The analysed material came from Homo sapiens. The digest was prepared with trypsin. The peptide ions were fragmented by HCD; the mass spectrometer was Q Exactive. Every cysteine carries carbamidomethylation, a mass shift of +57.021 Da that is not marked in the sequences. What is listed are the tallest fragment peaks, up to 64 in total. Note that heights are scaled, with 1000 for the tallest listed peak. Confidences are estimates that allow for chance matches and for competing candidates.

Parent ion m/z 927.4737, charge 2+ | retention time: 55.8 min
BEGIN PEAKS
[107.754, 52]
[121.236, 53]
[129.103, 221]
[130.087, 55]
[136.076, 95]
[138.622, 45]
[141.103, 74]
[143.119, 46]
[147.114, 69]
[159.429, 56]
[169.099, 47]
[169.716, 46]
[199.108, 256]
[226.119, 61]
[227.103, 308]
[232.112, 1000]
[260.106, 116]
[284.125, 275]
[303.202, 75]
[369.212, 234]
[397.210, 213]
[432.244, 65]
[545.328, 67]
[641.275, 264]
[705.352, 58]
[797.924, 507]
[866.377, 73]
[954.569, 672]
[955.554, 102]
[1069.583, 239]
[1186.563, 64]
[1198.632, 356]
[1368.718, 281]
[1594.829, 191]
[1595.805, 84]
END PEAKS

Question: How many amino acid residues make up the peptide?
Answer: Its length is 17 residues.

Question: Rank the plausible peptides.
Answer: CVPEGIEDPQALLEGVK
Certainty: almost certain
Other contenders: none

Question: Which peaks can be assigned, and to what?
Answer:
129.103: y1-H2O
130.087: y1-NH3
147.114: y1
199.108: int. PE-CO
226.119: int. PQ
227.103: int. PE
232.112: a2
260.106: b2
284.125: int. PEG
303.202: y3
397.210: int. PEGI
432.244: y4
545.328: y5
641.275: int. PEGIED
797.924: y15 2+
954.569: y9
1069.583: y10
1198.632: y11
1368.718: y13
1594.829: y15

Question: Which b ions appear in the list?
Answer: b2.

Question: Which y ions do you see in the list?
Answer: y1, y3, y4, y5, y9, y10, y11, y13 and y15.